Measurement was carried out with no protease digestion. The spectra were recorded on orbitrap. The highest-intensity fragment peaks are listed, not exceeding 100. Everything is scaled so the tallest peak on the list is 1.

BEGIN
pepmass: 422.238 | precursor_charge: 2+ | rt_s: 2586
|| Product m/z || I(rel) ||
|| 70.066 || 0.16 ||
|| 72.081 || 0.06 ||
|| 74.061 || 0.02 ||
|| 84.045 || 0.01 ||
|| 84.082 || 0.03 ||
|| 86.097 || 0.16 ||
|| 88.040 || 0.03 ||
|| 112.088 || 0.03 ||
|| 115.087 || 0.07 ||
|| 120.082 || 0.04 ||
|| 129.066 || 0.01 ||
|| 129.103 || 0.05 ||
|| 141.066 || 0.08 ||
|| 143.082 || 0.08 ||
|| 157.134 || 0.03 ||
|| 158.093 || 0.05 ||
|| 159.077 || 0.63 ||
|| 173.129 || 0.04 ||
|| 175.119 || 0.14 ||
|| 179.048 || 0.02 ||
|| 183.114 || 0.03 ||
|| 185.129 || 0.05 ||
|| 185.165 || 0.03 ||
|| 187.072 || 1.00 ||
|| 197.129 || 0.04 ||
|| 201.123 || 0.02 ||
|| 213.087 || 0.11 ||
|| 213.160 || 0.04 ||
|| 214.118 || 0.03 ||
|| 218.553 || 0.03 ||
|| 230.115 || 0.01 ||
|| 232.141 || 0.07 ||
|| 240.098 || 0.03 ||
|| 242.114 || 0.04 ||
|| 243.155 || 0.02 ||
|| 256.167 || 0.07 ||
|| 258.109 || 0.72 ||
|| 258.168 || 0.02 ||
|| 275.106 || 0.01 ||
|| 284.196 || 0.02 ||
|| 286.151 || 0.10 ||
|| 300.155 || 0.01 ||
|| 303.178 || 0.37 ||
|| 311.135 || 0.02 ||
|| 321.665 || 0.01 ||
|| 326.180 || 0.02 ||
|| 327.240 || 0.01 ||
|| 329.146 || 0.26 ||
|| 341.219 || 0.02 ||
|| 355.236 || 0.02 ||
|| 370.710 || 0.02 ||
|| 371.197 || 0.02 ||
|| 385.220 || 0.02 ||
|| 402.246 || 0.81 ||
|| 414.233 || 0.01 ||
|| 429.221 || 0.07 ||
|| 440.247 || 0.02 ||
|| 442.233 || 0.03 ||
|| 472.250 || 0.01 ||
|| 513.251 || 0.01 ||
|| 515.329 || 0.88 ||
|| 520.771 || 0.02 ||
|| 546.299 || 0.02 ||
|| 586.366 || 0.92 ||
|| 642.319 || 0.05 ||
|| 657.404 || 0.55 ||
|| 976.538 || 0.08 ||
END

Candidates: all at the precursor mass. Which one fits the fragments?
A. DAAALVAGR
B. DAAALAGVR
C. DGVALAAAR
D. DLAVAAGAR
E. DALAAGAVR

Candidate A: DAAALVAGR. Matching b and y ions: 12 for A, 10 for B, 1 for C, 3 for D and 7 for E.

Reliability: 99%
Annotation:
mz,ion
175.119,y1
232.141,y2
303.178,y3
402.246,y4
515.329,y5
258.168,y5++
586.366,y6
657.404,y7
187.072,b2
258.109,b3
329.146,b4
442.233,b5
158.093,y1-NH3
286.151,y3-NH3
385.220,y4-NH3
240.098,b3-H2O
311.135,b4-H2O
88.040,a1
159.077,a2
230.115,a3
414.233,a5
115.087,internal AA-CO
129.066,internal AG
143.082,internal AA
157.134,internal AL-CO
185.129,internal AL
185.165,internal LV-CO
213.160,internal LV
214.118,internal AAA
256.167,internal AAL
284.196,internal ALV
341.219,internal LVAG
355.236,internal AALV
72.081,V immonium
86.097,L/I immonium
112.088,R-NH3 immonium